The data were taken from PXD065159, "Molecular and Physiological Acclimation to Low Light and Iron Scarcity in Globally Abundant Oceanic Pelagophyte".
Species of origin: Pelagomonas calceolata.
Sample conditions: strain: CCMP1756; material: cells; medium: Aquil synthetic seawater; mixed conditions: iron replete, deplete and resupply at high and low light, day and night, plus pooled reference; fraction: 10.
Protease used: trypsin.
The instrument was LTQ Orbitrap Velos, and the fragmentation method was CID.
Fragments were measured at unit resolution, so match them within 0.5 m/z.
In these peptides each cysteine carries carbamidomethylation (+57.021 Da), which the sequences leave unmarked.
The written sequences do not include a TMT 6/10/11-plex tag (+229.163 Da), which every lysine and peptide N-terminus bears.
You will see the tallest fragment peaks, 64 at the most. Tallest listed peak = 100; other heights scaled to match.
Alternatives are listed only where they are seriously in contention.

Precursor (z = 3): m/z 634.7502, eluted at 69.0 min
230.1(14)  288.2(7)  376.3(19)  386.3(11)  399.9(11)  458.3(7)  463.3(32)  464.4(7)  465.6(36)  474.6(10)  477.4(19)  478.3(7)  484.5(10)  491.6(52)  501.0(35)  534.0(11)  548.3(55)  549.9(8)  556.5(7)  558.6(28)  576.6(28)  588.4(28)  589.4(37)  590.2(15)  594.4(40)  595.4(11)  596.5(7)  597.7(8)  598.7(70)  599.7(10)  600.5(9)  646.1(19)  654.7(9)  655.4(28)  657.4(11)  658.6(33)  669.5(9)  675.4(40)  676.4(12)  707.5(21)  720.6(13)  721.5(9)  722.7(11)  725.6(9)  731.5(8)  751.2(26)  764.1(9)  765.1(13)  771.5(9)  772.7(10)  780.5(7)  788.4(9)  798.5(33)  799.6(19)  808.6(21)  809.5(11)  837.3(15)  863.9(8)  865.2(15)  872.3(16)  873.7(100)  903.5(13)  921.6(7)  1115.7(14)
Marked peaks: 376.3 -> y1, 463.3 -> y2, 594.4 -> y3, 707.5 -> y4, 808.6 -> y5, 921.6 -> y6, 780.5 -> y10++, 386.3 -> b3++, 491.6 -> b5++, 548.3 -> b6++, 598.7 -> b7++, 720.6 -> b9++, 764.1 -> b10++, 589.4 -> b7-H2O++, 646.1 -> b8-H2O++, 771.5 -> b3 or y10-H2O++, 464.4 -> y2 isotope, 595.4 -> y3 isotope, 809.5 -> y5 isotope
Likeliest peptide: LKAPLLTLMSK, 99%
PTMs: only the fixed ones
Chemical formula: C80[13C]12H163N16[15N]3O20S
Precursor error: -3.6 ppm
Matched intensity: 37%
Taxon: Pelagomonas calceolata
Measured neutral mass: 1901.229 Da
Order not fixed by the main ion series: K2-A3, P4-L5